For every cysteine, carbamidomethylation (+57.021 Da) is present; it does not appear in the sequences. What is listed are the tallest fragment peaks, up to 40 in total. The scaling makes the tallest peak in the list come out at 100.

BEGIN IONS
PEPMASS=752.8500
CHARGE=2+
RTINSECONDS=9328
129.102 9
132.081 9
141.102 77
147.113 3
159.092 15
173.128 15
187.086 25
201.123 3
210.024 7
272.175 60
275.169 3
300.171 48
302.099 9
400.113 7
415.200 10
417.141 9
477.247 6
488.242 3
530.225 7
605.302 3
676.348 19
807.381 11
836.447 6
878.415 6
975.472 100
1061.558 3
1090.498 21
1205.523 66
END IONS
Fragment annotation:
  147.11 y1 +K
  275.17 y3 +GA
  477.25 y5 +AM
  605.30 y6 +Q
  676.35 y7 +A
  807.38 y8 +M
  878.42 y9 +A
  975.47 y10 +P
  488.24 y10++
  1090.50 y11 +D
  1205.52 y12 +D
  300.17 b2 +LW
  415.20 b3 +D
  530.23 b4 +D
  129.10 y1-H2O
  201.12 y2-NH3
  272.18 a2
  417.14 internal WDD
  159.09 immonium W
Best candidate: LWDDPAMAQAMGAK (confidence 99%)
Elemental formula: C65H101N17O20S2; Explained intensity: 72%; Protein: Glycosyl transferase (wbpZ, Q88LX5); Residues: 330-343; Precursor neutral mass: 1503.685 Da

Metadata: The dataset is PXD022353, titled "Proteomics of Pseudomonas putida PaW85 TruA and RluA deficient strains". Taxon: Pseudomonas putida KT2440. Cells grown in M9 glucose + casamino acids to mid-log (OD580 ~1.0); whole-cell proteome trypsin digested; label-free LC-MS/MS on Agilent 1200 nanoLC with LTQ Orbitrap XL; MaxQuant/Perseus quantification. Sample details: strain: PaW85 (KT2440 isogenic); material: whole cells; genotype: truA deletion; medium: M9 glucose + casamino acids; time: mid-log phase. Protease used: trypsin. The instrument in this experiment was LTQ Orbitrap XL.